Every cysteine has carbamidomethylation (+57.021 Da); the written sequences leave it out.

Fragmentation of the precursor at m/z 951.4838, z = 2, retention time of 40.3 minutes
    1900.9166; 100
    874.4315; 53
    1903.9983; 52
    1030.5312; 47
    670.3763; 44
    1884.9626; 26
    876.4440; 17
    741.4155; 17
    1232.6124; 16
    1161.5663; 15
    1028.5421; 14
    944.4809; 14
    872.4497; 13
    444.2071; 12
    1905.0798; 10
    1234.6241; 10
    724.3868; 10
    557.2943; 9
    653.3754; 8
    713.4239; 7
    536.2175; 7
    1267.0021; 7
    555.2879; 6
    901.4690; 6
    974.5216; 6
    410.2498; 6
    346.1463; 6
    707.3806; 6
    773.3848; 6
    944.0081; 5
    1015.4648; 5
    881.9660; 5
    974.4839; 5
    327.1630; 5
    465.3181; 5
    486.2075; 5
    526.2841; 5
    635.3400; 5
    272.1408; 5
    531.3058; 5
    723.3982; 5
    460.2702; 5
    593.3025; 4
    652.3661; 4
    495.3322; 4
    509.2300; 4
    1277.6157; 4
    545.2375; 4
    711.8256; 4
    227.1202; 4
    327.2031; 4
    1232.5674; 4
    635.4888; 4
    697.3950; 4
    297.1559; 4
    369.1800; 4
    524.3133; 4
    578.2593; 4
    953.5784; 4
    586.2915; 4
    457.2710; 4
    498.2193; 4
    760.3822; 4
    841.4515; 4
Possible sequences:
1) ILTENVAMGVPMDAALEK, probability 0.90
Calculated mass: 1900.9638 Da
Error: -5.7 ppm
Intensity explained: 37%
Bond coverage: 7 of 17
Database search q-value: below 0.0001
Taxon: Caulobacter vibrioides
Measured neutral mass: 1900.953 Da
Peak identities: y8 874.4315 | y10 1030.5312 | b6 670.3763 | b7 741.4155 | y12 1232.6124 | y11 1161.5663 | b10 1028.5421 | b8 872.4497 | internal-TENV 444.2071 | b7-NH3 724.3868 | y5 531.3058 | b7-H2O 723.3982 | y4 460.2702 | b6-H2O 652.3661 | b4 457.2710

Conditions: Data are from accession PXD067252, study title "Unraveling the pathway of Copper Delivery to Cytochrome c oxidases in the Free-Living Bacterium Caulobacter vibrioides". This one is from Caulobacter vibrioides NA1000. Experimental condition: strain: NA1000; material: whole cells. The peptides result from digestion with trypsin. Spectra were acquired on timsTOF Pro.